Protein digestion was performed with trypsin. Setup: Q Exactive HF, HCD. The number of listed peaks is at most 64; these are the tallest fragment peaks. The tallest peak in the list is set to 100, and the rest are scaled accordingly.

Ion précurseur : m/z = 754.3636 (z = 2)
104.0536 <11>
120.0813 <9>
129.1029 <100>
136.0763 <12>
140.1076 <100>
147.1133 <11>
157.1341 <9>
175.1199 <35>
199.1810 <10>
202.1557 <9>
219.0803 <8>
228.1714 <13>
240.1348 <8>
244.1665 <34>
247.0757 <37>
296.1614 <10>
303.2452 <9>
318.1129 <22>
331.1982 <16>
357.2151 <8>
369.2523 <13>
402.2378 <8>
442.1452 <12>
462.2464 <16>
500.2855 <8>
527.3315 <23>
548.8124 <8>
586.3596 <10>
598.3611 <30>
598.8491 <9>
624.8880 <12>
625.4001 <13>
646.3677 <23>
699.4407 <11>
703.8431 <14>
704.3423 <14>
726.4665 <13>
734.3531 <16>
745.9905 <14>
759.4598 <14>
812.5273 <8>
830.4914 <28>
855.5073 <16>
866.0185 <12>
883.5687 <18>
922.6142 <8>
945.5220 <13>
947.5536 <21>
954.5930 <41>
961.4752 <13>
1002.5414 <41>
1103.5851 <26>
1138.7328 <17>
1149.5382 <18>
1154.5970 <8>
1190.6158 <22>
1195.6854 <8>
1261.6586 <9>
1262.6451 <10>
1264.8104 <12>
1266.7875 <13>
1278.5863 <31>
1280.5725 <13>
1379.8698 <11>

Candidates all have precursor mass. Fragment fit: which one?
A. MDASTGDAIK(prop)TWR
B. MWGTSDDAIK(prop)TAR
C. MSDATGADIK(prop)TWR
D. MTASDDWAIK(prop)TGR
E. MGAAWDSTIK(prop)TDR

A, MDASTGDAIK(prop)TWR. Matched b and y ions: 12 for A, 2 for B, 8 for C, 2 for D and 1 for E.

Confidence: 90%
Peak labels:
  175.1199 y(1)
  462.2464 y(3)
  646.3677 y(4)
  759.4598 y(5)
  830.4914 y(6)
  945.5220 y(7)
  1002.5414 y(8)
  1103.5851 y(9)
  1190.6158 y(10)
  1261.6586 y(11)
  247.0757 b(2)
  318.1129 b(3)
  219.0803 a(2)
  369.2523 AIK(prop) internal
  104.0536 imm M